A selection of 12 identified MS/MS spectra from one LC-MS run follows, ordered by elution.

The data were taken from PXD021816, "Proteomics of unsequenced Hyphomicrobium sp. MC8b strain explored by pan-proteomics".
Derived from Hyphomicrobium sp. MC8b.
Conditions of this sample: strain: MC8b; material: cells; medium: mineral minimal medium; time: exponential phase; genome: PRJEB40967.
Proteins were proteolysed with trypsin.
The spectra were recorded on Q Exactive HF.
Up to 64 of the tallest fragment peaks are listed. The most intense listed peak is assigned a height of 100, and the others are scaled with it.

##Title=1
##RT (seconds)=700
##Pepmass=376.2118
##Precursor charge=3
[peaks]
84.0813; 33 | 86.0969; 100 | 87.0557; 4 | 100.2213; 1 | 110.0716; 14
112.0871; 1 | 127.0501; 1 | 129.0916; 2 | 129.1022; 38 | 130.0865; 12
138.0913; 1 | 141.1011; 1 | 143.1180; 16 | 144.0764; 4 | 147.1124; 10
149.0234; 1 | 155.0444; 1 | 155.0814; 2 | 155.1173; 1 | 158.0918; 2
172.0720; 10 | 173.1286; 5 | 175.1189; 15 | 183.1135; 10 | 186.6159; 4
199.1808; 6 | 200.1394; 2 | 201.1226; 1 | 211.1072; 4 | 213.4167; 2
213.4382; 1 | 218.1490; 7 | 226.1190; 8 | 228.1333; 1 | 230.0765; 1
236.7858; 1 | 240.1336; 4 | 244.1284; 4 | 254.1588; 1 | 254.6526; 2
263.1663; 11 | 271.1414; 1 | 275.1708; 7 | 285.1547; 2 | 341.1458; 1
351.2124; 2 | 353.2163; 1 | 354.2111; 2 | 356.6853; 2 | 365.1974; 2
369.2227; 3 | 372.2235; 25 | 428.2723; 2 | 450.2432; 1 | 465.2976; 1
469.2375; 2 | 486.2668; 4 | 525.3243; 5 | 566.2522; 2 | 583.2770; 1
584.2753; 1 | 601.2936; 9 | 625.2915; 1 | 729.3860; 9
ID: LNGIKDNPGAK (prob. 0.99)
Neutral mass: 1125.614 Da
Assigned peaks: 147.1124 y1 +K | 218.1490 y2 +A | 275.1708 y3 +G | 138.0913 y3^2 | 372.2235 y4 +P | 186.6159 y4^2 | 486.2668 y5 +N | 601.2936 y6 +D | 729.3860 y7 +K | 365.1974 y7^2 | 228.1333 b2 +LN | 285.1547 b3 +G | 129.1022 y1-18 | 130.0865 y1-17 | 201.1226 y2-17 | 354.2111 y4-18 | 469.2375 y5-17 | 583.2770 y6-18 | 356.6853 y7-17^2 | 211.1072 b2-17 | 200.1394 a2 | 144.0764 NG-28 internal | 155.0814 PG internal | 172.0720 NG internal | 226.1190 PGA internal | 230.0765 DN internal | 244.1284 KD internal | 84.0813 immonium K-17 | 86.0969 immonium L/I | 87.0557 immonium N

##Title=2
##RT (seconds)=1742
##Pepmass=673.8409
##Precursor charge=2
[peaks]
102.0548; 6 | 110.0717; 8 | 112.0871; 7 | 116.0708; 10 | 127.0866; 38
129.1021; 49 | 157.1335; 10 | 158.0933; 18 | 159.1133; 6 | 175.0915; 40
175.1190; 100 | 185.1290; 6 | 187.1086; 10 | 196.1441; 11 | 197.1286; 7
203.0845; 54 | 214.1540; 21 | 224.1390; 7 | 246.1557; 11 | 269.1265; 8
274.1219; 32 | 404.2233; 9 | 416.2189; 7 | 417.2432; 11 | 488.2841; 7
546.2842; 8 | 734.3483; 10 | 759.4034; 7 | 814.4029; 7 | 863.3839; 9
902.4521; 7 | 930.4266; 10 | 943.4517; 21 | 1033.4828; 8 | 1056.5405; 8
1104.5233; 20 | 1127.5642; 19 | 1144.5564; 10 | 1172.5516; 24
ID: AMAIEREEIER (prob. 0.99)
Neutral mass: 1345.667 Da
Assigned peaks: 175.1190 y1 +R | 417.2432 y3 +IE | 546.2842 y4 +E | 416.2189 y6^2 +RE | 203.0845 b2 +AM | 274.1219 b3 +A | 930.4266 b8 | 1172.5516 b10 +IE | 158.0933 y1-17 | 814.4029 y6-17 | 943.4517 y7-17 | 1056.5405 y8-17 | 1127.5642 y9-17 | 175.0915 a2 | 1144.5564 a10 | 157.1335 AI-28 internal | 185.1290 AI internal | 102.0548 immonium E | 112.0871 immonium R-17

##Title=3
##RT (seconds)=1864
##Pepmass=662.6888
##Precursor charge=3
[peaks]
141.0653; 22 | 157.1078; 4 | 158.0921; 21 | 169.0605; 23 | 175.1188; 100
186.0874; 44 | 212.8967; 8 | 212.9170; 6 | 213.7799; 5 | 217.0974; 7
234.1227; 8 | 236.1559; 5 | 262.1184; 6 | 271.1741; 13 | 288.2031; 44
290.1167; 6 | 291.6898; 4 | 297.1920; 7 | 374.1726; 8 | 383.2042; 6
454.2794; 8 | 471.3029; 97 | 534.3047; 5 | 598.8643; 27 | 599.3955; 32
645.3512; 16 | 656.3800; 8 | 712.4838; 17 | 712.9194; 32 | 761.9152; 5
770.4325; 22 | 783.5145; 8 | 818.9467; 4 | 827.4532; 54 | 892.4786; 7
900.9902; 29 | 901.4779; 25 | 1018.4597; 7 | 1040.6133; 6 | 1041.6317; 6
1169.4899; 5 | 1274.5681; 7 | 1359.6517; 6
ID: ANFNDIDRAGEAIKPAKR (prob. 0.99)
Protein: 2-isopropylmalate synthase (leuA, A0A1I7N3Z1)
Neutral mass: 1985.045 Da
Assigned peaks: 175.1188 y1 +R | 471.3029 y4 +PAK | 236.1559 y4^2 | 599.3955 y5 +K | 712.4838 y6 +I | 783.5145 y7 +A | 1040.6133 y10 +AGE | 598.8643 y11^2 +R | 656.3800 y12^2 +D | 712.9194 y13^2 +I | 770.4325 y14^2 +D | 827.4532 y15^2 +N | 900.9902 y16^2 +F | 186.0874 b2 +AN | 1274.5681 b12 | 157.1078 y1-18 | 454.2794 y4-17 | 291.6898 y5-17^2 | 761.9152 y14-17^2 | 818.9467 y15-17^2 | 892.4786 y16-17^2 | 169.0605 b2-17 | 158.0921 a2 | 234.1227 NF-28 internal | 262.1184 NF internal | 297.1920 KPA internal

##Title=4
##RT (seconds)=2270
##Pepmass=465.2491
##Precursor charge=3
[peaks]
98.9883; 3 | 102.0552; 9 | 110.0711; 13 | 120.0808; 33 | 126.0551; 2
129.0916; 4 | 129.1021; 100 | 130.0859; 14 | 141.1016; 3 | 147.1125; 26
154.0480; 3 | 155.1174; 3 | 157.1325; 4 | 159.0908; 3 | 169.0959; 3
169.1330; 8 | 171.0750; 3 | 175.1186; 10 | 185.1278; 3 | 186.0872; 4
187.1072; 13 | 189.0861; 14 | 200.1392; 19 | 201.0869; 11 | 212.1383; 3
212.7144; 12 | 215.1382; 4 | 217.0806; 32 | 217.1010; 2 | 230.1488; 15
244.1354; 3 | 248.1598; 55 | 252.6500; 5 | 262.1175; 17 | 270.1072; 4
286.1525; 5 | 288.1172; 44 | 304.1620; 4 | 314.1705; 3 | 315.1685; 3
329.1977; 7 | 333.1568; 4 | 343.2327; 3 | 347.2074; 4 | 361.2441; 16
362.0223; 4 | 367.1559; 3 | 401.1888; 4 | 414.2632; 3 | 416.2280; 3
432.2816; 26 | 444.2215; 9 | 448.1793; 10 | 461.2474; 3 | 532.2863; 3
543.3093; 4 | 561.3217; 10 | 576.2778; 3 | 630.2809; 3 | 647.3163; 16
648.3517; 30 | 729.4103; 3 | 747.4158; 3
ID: AKFNGDISEALTK (prob. 0.99)
Protein: Oligoendopeptidase F (HYPDE_36768, N0BG11)
Neutral mass: 1392.725 Da
Assigned peaks: 147.1125 y1 +K | 248.1598 y2 +T | 361.2441 y3 +L | 432.2816 y4 +A | 561.3217 y5 +E | 648.3517 y6 +S | 200.1392 b2 +AK | 347.2074 b3 +F | 461.2474 b4 +N | 129.1021 y1-18 | 130.0859 y1-17 | 230.1488 y2-18 | 343.2327 y3-18 | 543.3093 y5-18 | 329.1977 b3-18 | 444.2215 b4-17 | 270.1072 SEA-18 internal | 288.1172 SEA internal | 314.1705 EAL internal | 102.0552 immonium E | 120.0808 immonium F

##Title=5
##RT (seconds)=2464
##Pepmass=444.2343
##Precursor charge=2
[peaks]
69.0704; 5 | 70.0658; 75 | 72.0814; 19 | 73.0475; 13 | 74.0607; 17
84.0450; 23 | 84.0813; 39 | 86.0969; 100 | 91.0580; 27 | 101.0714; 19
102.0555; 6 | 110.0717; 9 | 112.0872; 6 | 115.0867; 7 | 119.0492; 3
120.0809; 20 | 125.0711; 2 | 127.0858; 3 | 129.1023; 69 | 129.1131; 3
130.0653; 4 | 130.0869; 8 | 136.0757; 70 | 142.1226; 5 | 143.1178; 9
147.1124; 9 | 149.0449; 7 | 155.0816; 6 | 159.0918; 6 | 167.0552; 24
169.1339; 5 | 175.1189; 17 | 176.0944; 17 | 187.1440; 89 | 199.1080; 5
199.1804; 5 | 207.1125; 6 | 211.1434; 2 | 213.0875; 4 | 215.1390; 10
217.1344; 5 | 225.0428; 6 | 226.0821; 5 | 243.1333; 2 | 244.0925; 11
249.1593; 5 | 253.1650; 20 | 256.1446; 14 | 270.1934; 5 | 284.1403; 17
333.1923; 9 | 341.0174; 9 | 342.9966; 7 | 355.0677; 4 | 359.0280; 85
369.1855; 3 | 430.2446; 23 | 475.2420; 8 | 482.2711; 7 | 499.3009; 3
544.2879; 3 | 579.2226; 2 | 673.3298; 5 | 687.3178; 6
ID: TLENPWK (prob. 0.98)
Neutral mass: 886.454 Da
Assigned peaks: 147.1124 y1 +K | 333.1923 y2 +W | 430.2446 y3 +P | 544.2879 y4 +N | 673.3298 y5 +E | 215.1390 b2 +TL | 129.1023 y1-18 | 130.0869 y1-17 | 74.0607 a1 | 187.1440 a2 | 70.0658 immonium P | 84.0450 immonium E-18 | 84.0813 immonium K-17 | 86.0969 immonium L/I | 102.0555 immonium E | 159.0918 immonium W

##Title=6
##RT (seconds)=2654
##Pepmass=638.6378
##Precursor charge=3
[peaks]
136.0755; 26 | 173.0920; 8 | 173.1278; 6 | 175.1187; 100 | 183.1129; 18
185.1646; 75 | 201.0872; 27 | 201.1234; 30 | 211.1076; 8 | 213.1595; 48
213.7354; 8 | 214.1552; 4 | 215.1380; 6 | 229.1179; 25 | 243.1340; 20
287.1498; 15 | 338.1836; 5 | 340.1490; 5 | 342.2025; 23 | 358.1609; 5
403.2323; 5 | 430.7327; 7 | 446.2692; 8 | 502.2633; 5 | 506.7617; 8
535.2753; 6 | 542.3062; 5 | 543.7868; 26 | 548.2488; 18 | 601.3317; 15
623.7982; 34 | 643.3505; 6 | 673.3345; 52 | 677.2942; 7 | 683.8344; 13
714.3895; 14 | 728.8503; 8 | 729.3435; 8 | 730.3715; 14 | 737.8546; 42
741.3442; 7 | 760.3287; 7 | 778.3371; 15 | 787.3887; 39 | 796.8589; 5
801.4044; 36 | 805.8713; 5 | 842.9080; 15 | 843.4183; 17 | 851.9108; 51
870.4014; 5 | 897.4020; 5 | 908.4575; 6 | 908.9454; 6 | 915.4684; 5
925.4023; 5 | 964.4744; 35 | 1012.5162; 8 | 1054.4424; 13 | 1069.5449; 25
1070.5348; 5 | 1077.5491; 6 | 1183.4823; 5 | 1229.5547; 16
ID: FREDETFEEATRIDR (prob. 0.99)
Neutral mass: 1912.892 Da
Assigned peaks: 175.1187 y1 +R | 403.2323 y3 +ID | 430.7327 y7^2 | 683.8344 y11^2 | 741.3442 y12^2 +D | 805.8713 y13^2 +E | 548.2488 b4 | 677.2942 b5 +E | 778.3371 b6 +T | 925.4023 b7 +F | 1054.4424 b8 +E | 1183.4823 b9 +E | 870.4014 b14^2 | 542.3062 y4-17 | 643.3505 y5-17 | 714.3895 y6-17 | 843.4183 y7-17 | 796.8589 y13-18^2 | 287.1498 b2-17 | 760.3287 b6-18

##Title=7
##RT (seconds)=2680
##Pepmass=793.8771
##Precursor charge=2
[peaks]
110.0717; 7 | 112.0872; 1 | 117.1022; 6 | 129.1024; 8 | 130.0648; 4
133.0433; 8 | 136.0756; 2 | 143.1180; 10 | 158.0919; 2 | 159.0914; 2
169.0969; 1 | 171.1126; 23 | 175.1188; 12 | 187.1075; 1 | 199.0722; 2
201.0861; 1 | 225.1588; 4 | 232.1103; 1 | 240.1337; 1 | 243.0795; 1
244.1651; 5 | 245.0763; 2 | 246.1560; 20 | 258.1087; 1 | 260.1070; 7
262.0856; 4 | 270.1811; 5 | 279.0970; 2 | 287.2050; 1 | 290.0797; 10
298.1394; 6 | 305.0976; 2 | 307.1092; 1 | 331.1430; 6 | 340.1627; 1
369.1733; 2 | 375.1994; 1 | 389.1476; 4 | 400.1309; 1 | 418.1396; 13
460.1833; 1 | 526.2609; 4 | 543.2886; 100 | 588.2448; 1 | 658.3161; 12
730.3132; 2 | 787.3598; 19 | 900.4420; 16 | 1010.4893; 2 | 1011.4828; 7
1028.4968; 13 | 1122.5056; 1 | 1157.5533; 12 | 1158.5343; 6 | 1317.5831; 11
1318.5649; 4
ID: VAVC[+57.0215]EQLEDPAEAR (prob. 0.99)
Neutral mass: 1585.740 Da
Assigned peaks: 175.1188 y1 +R | 246.1560 y2 +A | 375.1994 y3 +E | 543.2886 y5 +PA | 658.3161 y6 +D | 787.3598 y7 +E | 900.4420 y8 +L | 1028.4968 y9 +Q | 1157.5533 y10 +E | 1317.5831 y11 +C[+57.0215] | 171.1126 b2 +VA | 270.1811 b3 +V | 158.0919 y1-17 | 526.2609 y5-17 | 1010.4893 y9-18 | 1011.4828 y9-17 | 143.1180 a2 | 169.0969 PA internal | 201.0861 AE internal | 232.1103 VC[+57.0215]-28 internal | 245.0763 ED internal | 258.1087 EQ internal | 260.1070 VC[+57.0215] internal | 262.0856 C[+57.0215]E-28 internal | 290.0797 C[+57.0215]E internal | 298.1394 PAE internal | 331.1430 AVC[+57.0215] internal | 389.1476 VC[+57.0215]E internal | 400.1309 C[+57.0215]EQ-18 internal | 418.1396 C[+57.0215]EQ internal | 460.1833 AVC[+57.0215]E internal | 112.0872 immonium R-17 | 133.0433 immonium C(cam)

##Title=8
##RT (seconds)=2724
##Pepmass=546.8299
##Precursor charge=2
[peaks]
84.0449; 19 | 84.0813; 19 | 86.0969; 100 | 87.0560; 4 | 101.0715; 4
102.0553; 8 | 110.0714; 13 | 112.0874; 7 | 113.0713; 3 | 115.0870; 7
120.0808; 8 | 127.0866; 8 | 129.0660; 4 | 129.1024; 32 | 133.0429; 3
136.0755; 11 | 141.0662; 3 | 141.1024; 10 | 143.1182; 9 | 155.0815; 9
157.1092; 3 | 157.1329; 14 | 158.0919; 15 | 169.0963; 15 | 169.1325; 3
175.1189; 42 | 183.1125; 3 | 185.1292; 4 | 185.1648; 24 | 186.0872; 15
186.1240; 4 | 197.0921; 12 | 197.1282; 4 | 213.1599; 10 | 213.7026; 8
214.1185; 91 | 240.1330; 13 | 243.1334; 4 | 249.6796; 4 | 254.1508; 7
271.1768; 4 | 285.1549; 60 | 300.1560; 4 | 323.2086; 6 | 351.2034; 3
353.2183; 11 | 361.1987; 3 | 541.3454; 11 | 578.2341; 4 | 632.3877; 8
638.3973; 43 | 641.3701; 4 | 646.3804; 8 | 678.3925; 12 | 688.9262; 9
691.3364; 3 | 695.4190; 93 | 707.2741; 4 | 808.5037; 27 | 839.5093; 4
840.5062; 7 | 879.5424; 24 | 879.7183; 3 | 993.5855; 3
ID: VNAIGPGPVLR (prob. 0.99)
Protein: Short-chain dehydrogenase/reductase SDR (HYPDE_28478, N0BB76)
Neutral mass: 1091.645 Da
Assigned peaks: 175.1189 y1 +R | 541.3454 y5 | 271.1768 y5^2 | 638.3973 y6 +P | 695.4190 y7 +G | 808.5037 y8 +I | 879.5424 y9 +A | 993.5855 y10 +N | 214.1185 b2 +VN | 285.1549 b3 +A | 157.1092 y1-18 | 158.0919 y1-17 | 678.3925 y7-17 | 197.0921 b2-17 | 186.1240 a2 | 127.0866 GP-28 internal | 155.0815 GP internal | 157.1329 AI-28 internal | 169.1325 PV-28 internal | 185.1292 AI internal | 185.1648 VL-28 internal | 186.0872 NA internal | 197.1282 PV internal | 213.1599 VL internal | 254.1508 GPV internal | 351.2034 PGPV internal | 86.0969 immonium L/I | 87.0560 immonium N | 112.0874 immonium R-17

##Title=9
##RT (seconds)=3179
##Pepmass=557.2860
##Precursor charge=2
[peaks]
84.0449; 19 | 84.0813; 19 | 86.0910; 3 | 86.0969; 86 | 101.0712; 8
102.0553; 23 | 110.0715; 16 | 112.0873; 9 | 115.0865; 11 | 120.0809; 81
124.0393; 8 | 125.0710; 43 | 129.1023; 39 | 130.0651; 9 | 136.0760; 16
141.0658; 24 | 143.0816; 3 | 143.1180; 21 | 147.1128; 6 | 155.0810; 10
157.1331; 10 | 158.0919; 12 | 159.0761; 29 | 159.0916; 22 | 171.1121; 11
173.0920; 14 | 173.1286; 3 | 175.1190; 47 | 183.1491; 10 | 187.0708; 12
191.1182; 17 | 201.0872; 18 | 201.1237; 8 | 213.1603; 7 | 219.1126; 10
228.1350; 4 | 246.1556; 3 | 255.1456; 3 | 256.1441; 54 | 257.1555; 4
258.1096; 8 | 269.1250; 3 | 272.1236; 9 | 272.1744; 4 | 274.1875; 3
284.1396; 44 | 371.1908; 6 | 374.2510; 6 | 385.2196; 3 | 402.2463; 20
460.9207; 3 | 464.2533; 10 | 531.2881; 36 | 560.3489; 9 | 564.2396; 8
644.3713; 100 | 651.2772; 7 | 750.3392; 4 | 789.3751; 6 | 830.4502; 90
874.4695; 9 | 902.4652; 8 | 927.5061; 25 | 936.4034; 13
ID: GEPWLEQVR (prob. 0.99)
Neutral mass: 1112.557 Da
Assigned peaks: 175.1190 y1 +R | 274.1875 y2 +V | 402.2463 y3 +Q | 531.2881 y4 +E | 644.3713 y5 +L | 830.4502 y6 +W | 927.5061 y7 +P | 464.2533 y7^2 | 187.0708 b2 +GE | 158.0919 y1-17 | 385.2196 y3-17 | 159.0761 a2 | 228.1350 QV internal | 256.1441 PW-28 internal | 258.1096 EQ internal | 284.1396 PW internal | 371.1908 LEQ internal | 84.0449 immonium E-18 | 86.0969 immonium L/I | 101.0712 immonium Q | 102.0553 immonium E | 112.0873 immonium R-17 | 159.0916 immonium W

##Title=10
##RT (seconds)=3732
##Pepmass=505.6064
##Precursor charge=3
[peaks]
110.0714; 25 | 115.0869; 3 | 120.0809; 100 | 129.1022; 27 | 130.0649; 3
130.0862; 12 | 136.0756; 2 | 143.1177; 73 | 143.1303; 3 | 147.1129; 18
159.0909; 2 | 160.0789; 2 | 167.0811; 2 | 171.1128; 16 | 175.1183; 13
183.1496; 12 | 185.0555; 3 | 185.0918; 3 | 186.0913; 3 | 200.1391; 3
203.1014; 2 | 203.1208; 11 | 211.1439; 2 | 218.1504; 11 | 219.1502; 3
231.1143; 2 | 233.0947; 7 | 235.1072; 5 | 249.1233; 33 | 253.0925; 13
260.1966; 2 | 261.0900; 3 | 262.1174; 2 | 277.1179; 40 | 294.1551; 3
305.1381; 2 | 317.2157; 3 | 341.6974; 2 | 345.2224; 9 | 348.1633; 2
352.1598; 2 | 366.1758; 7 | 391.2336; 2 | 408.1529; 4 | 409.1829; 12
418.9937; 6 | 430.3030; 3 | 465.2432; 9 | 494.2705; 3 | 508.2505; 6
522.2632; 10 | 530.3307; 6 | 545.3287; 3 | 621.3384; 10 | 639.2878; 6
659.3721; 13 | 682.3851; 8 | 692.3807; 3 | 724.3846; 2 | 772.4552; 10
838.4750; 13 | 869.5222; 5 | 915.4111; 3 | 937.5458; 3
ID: AVFEMVGVHDIVAK (prob. 0.99)
Protein: Small ribosomal subunit protein uS5 (rpsE, A0A1I7NCP8)
Neutral mass: 1513.797 Da
Assigned peaks: 147.1129 y1 +K | 218.1504 y2 +A | 317.2157 y3 +V | 430.3030 y4 +I | 545.3287 y5 +D | 682.3851 y6 +H | 341.6974 y6^2 | 391.2336 y7^2 +V | 838.4750 y8 +G | 937.5458 y9 +V | 171.1128 b2 +AV | 129.1022 y1-18 | 130.0862 y1-17 | 200.1391 y2-18 | 143.1177 a2 | 203.1208 MV-28 internal | 231.1143 MV internal | 233.0947 EM-28 internal | 249.1233 FE-28 internal | 253.0925 HD internal | 261.0900 EM internal | 277.1179 FE internal | 294.1551 GVH internal | 352.1598 VHD internal | 366.1758 HDI internal | 409.1829 GVHD internal | 465.2432 VHDI internal | 110.0714 immonium H | 120.0809 immonium F

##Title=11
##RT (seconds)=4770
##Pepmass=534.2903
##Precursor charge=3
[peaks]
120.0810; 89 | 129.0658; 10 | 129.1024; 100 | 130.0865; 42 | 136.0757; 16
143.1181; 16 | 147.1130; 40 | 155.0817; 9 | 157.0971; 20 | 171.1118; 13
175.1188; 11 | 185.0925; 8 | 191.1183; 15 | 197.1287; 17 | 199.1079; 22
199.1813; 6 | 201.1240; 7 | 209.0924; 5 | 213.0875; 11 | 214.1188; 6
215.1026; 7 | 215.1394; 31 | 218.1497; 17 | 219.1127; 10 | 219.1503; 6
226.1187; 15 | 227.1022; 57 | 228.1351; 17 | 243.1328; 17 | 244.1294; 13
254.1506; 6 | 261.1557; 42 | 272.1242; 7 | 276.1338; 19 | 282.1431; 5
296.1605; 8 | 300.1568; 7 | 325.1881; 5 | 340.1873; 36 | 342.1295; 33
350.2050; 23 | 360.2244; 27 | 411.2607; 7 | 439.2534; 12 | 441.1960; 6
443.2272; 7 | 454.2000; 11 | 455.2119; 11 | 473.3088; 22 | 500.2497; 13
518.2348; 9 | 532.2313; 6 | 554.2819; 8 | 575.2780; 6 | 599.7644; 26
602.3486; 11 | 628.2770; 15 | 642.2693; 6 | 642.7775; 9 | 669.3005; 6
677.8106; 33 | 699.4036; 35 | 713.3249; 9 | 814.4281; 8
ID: ELAFGLGVDPEIVNK (prob. 0.99)
Neutral mass: 1599.849 Da
Assigned peaks: 147.1130 y1 +K | 261.1557 y2 +N | 360.2244 y3 +V | 473.3088 y4 +I | 602.3486 y5 +E | 699.4036 y6 +P | 350.2050 y6^2 | 814.4281 y7 +D | 243.1328 b2 +EL | 129.1024 y1-18 | 130.0865 y1-17 | 244.1294 y2-17 | 296.1605 b3-18 | 443.2272 b4-18 | 500.2497 b5-18 | 215.1394 a2 | 228.1351 GLG internal | 272.1242 GVD internal | 276.1338 AFG internal | 340.1873 PEI internal | 342.1295 DPE internal | 439.2534 PEIV internal | 441.1960 VDPE internal | 455.2119 DPEI internal | 120.0810 immonium F

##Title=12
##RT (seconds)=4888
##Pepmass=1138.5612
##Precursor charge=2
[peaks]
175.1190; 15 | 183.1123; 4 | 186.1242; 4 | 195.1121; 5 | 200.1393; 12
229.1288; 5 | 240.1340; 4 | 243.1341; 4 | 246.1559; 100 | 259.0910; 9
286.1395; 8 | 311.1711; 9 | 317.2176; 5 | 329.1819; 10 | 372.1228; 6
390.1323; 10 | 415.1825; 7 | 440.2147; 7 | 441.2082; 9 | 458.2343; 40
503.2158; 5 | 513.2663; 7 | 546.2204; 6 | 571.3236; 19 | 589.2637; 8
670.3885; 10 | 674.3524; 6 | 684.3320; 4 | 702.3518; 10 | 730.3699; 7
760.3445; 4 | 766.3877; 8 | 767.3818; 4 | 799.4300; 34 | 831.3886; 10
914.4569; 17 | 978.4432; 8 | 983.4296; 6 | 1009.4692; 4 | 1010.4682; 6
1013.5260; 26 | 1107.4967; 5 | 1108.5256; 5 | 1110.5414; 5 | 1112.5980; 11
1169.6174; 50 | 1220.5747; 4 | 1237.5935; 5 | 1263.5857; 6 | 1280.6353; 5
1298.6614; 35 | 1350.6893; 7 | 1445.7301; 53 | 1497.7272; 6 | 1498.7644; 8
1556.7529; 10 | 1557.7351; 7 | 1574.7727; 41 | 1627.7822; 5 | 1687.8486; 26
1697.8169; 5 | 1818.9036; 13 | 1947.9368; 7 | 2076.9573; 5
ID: AKEEMLEFEGVVDEVLPDAR (prob. 0.99)
Neutral mass: 2275.108 Da
Assigned peaks: 175.1190 y1 +R | 246.1559 y2 +A | 458.2343 y4 +PD | 571.3236 y5 +L | 670.3885 y6 +V | 799.4300 y7 +E | 914.4569 y8 +D | 1013.5260 y9 +V | 1112.5980 y10 +V | 1169.6174 y11 +G | 1298.6614 y12 +E | 1445.7301 y13 +F | 1574.7727 y14 +E | 1687.8486 y15 +L | 1947.9368 y17 +EM | 2076.9573 y18 +E | 200.1393 b2 +AK | 329.1819 b3 +E | 589.2637 b5 +EM | 702.3518 b6 +L | 831.3886 b7 +E | 1107.4967 b9 +FE | 1263.5857 b11 +GV | 1818.9036 b16 | 229.1288 y2-17 | 441.2082 y4-17 | 1280.6353 y12-18 | 1556.7529 y14-18 | 1557.7351 y14-17 | 183.1123 b2-17 | 311.1711 b3-18 | 440.2147 b4-18 | 684.3320 b6-18 | 674.3524 a6 | 243.1341 LE internal | 259.0910 EE internal | 286.1395 EGV internal | 372.1228 EEM-18 internal | 390.1323 EEM internal | 503.2158 EEML internal